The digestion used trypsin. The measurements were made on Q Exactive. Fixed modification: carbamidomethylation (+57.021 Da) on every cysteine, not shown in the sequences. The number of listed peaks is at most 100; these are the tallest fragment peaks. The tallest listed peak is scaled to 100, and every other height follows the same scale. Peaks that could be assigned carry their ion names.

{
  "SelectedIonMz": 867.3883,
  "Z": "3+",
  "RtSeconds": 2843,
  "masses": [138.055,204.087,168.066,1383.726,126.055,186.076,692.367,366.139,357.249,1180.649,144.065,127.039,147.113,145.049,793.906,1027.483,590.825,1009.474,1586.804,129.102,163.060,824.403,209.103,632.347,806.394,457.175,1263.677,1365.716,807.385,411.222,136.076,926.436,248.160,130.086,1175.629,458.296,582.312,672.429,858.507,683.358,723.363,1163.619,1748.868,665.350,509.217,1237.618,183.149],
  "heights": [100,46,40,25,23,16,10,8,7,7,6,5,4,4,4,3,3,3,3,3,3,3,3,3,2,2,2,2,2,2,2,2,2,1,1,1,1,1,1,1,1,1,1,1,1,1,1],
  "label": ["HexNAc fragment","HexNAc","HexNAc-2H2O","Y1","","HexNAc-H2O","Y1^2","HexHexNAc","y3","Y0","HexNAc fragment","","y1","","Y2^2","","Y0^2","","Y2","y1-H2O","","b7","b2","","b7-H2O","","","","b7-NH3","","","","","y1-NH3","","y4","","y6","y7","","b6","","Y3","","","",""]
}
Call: HAN[Glycan:HexNAc3Hex5]WTLTPLK
Conf.: 90%
Monoisotopic mass: 2599.1423 Da
Precursor mass error: +0.3 ppm
Matched intensity: 82%
Precursor neutral mass: 2599.143 Da
Residues the ladder does not order: H1-A2, T5-L6, P8-L9